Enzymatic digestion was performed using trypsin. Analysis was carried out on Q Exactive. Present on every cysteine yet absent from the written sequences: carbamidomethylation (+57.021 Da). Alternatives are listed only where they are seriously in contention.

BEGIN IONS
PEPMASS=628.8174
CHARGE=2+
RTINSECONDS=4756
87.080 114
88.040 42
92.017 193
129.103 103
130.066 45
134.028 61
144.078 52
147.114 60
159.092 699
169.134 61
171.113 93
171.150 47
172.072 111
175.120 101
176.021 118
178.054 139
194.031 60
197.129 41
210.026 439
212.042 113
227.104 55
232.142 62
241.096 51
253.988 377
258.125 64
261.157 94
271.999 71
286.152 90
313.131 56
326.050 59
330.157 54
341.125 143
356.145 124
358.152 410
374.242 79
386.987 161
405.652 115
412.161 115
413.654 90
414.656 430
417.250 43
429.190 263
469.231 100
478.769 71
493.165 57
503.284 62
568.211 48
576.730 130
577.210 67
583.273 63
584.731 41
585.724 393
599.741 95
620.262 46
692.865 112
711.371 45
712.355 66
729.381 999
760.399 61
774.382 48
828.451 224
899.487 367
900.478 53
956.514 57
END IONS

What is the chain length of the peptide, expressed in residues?
Length: 11 residues.

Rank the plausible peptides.
NGWAVPEELNK, 0.99

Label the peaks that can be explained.
147.114 is y1; 261.157 is y2; 374.242 is y3; 503.284 is y4; 729.381 is y6; 828.451 is y7; 899.487 is y8; 172.072 is b2; 358.152 is b3; 429.190 is b4; 129.103 is y1-H2O; 711.371 is y6-H2O; 712.355 is y6-NH3; 341.125 is b3-NH3; 412.161 is b4-NH3; 144.078 is a2; 330.157 is a3; 169.134 is internal-VP-CO; 171.113 is internal-AV; 197.129 is internal-VP; 227.104 is internal-PE; 258.125 is internal-WA; 356.145 is internal-PEE; 469.231 is internal-PEEL; 583.273 is internal-PEELN; 159.092 is W immonium

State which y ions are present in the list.
y1, y2, y3, y4, y6, y7 and y8.

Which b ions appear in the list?
b2, b3 and b4.

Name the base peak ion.
The ion observed at m/z 729.381 is y6. It represents the last 6 residues (PEELNK), charge 1+.

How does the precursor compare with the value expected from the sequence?
The theoretical m/z is 628.8171, which gives an error of +0.4 ppm.